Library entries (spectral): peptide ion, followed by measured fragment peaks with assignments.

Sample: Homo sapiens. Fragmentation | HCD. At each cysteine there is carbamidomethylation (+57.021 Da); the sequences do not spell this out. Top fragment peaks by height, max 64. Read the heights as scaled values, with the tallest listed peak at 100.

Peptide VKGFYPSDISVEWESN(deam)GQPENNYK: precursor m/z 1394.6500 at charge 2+
201.12,7.9 IS internal
204.09,7.2
226.18,17.9
227.10,11.0 PE internal
251.10,11.5
279.10,9.8
282.11,7.8 PSD-H2O internal
300.12,41.0 PSD internal
310.18,13.1 y2
368.16,9.0 GFY internal
385.21,15.1
413.20,25.4 PSDI internal
424.22,11.5 y3
456.24,8.5
463.18,13.2 YPSD internal
484.24,29.5
538.26,19.9 y4
539.25,9.1
546.29,10.4
580.29,11.8
583.31,30.2
631.25,13.5
649.26,8.5
667.29,9.0 y5
712.35,17.7
746.36,7.6 b13-NH3++
747.34,11.0 y6-NH3
752.36,11.2
762.35,10.4
764.36,100.0 y6
765.35,55.4
780.35,19.2
787.40,7.7
851.39,14.2
875.40,8.4 y7-NH3
898.43,7.8
922.47,4.7
932.45,10.6
949.44,44.4 y8
1027.48,7.0
1061.49,7.3 b19++
1064.46,21.6 y9
1079.50,12.3
1080.97,7.0
1089.49,20.5
1114.51,7.8
1151.49,39.8 y10
1171.52,13.4
1224.61,9.0
1280.54,27.7 y11
1414.61,8.6
1449.60,9.7 y12-NH3
1465.64,7.5
1466.62,46.7 y12
1577.67,11.1 y13-H2O
1578.64,16.8 y13-NH3
1594.67,9.1
1595.67,58.3 y13
1596.65,41.5
1694.73,30.7 y14
1765.77,42.5
1878.82,4.5
1879.85,8.8 b17-NH3
2177.95,7.6
Match probability: 0.90

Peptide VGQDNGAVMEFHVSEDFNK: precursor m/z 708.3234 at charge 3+
110.07,47.2 Imm-H
120.08,28.6 Imm-F
129.10,87.4 a2
130.09,27.2 y1-NH3
136.08,15.6
147.11,45.9 y1
157.10,25.9 b2
169.06,19.0
175.12,23.8
186.09,38.5 GQ internal
226.12,39.1
230.08,15.0 DN internal
243.11,26.8 NGA internal
244.09,26.5 QD internal
244.13,17.7 y2-NH3
261.16,35.8 y2
279.13,37.2
284.09,16.3
285.16,18.5 b3
287.10,23.2 DNG internal
301.11,29.1 GQD internal
313.12,16.7
341.11,24.5
358.14,31.7 QDN internal
398.13,37.5
400.18,24.2 b4
408.23,50.8 y3
469.17,17.7
488.23,20.3 y8++
518.11,49.4
523.25,23.6 y4
554.22,17.2 b6-NH3
561.77,19.4 y9++
568.24,16.6
616.29,14.6
626.28,24.0 y10++
644.29,22.1
645.28,14.7
650.29,16.8
650.62,26.6
650.96,24.9
651.28,14.8
652.29,20.0 y5
691.81,70.9 y11++
715.31,23.5
739.33,100.0 y6
741.34,63.5
768.44,26.6
776.86,19.3 y13++
777.36,20.2 y13++ iso1
805.37,42.0 y14++
838.40,66.4 y7
862.39,34.4 y15++
911.39,18.1 y16-NH3++
919.91,45.0 y16++
975.45,60.4 y8
1003.94,15.5 y18-NH3++
1004.44,26.5 y18-NH3++ iso1
1012.45,23.4 y18++
1012.95,43.1 y18++ iso1
1122.52,37.5 y9
1251.56,33.4 y10
1382.61,39.5 y11
1482.66,19.9
Match probability: 0.99

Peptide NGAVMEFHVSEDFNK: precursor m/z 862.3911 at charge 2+
110.07,7.4 Imm-H
115.09,6.5
120.08,9.9 Imm-F
129.10,40.2 y1-H2O
130.09,8.5 y1-NH3
136.08,10.2
147.11,13.0 y1
159.09,8.4
160.18,6.1
172.07,21.9 b2
175.12,17.0
184.07,7.1
198.13,8.1
215.11,9.7 a3
226.08,15.9 b3-NH3
226.12,68.5
243.11,100.0 b3
261.16,12.9 y2
285.32,8.8
342.18,44.3 b4
575.73,9.4
615.84,11.7
739.33,44.2 y6
793.39,69.1
838.39,19.9 y7
975.44,43.5 y8
1122.52,19.3 y9
1251.56,41.3 y10
1382.59,43.2 y11
1444.88,12.9
Match probability: 0.99